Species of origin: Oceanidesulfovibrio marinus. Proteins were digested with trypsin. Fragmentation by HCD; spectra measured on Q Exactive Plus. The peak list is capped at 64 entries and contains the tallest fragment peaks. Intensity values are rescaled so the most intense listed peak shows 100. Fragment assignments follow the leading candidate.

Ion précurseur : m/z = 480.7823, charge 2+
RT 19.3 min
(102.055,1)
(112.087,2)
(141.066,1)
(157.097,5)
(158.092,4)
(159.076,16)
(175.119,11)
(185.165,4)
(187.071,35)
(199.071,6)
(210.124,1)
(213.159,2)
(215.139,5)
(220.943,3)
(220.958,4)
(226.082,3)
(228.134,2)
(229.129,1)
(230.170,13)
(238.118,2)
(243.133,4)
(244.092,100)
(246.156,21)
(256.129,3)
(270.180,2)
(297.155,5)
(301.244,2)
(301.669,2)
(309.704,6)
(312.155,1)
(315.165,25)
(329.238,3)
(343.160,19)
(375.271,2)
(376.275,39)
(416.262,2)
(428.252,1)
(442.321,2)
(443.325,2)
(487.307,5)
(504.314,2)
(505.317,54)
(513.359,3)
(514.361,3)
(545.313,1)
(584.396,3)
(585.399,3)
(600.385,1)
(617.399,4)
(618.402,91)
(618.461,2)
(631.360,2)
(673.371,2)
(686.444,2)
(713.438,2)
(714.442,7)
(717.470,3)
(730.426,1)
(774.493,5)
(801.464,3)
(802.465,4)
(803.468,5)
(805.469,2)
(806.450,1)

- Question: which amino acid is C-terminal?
  K = lysine.

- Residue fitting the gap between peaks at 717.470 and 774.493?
  Gap 57.023: glycine (G), residue mass 57.021.

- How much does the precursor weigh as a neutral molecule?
  959.550 Da, calculated as (m/z − 1.00728) × 2.

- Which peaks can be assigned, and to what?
  y1 = 376.275, y2 = 505.317, y3 = 618.402, y4 = 717.470, y5 = 774.493, b2 = 187.071, b3 = 244.092, b4 = 343.160, y2-H2O = 487.307, y3-H2O = 600.385, b3-H2O = 226.082, a2 = 159.076, a4 = 315.165, internal-GV = 157.097, internal-VL-CO = 185.165, internal-VL = 213.159, internal-LE-CO = 215.139, internal-AGV = 228.134, internal-LE = 243.133, internal-GVL = 270.180, imm E = 102.055, tag ion = 230.170

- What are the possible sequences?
  DAGVLEK(+229.16)
P(correct): 98%

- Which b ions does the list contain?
  b2, b3 and b4.